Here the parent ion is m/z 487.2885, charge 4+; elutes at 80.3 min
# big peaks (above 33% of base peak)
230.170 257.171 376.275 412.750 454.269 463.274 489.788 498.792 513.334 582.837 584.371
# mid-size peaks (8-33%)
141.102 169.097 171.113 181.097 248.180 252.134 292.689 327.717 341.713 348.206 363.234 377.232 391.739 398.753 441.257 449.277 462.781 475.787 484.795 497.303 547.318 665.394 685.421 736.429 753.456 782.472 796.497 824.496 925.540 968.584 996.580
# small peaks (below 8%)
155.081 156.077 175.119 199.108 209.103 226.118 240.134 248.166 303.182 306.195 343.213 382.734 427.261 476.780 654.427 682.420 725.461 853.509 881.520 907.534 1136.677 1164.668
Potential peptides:
- [+229.1629]-RGAPAAATAPAPTAHK[+229.1629], 0.99
Chemical formula: C80[13C]8H146N24[15N]2O23
Share of listed intensity explained: 87%
Bond coverage: 12 of 15
Source protein: Histone H1.10 (H1-10, Q92522)
Position in protein: 128-143
Protein's organism: Homo sapiens
Order taken from the database: R1-P4
Fragment annotation: 141.102 -> int. AP-28; 169.097 -> int. AP; 171.113 -> int. PT-28; 181.097 -> int. PT-18; 199.108 -> int. PT; 209.103 -> int. AH; 226.118 -> int. GAP; 230.170 -> intact tag; 240.134 -> int. APA; 257.171 -> y2(2+); 292.689 -> y3(2+); 306.195 -> b4(2+); 341.713 -> b5(2+); 343.213 -> y4(2+); 376.275 -> y1; 377.232 -> b6(2+); 382.734 -> y5-18(2+); 391.739 -> y5(2+); 412.750 -> b7(2+); 427.261 -> y6(2+); 454.269 -> b8-18(2+); 463.274 -> b8(2+); 475.787 -> y7(2+); 489.788 -> b9-18(2+); 497.303 -> b3-17; 498.792 -> b9(2+); 513.334 -> y2; 547.318 -> b10(2+); 582.837 -> b11(2+); 584.371 -> y3; 654.427 -> a5; 665.394 -> b5-17; 682.420 -> b5; 685.421 -> y4; 725.461 -> a6; 736.429 -> b6-17; 753.456 -> b6; 782.472 -> y5; 796.497 -> a7; 824.496 -> b7; 853.509 -> y6; 907.534 -> b8-18; 925.540 -> b8; 968.584 -> a9; 996.580 -> b9; 1136.677 -> a11; 1164.668 -> b11

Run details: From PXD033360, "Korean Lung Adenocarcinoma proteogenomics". The material is from Homo sapiens. Experimental condition: material: lung tissue; clinical group: never-smoker lung adenocarcinoma without EGFR or ALK alteration; extract: tryptic peptides, high-pH reversed-phase fraction, global proteome; fraction: 20. enzyme=trypsin. Fragmentation was carried out by HCD, with Q Exactive as the instrument.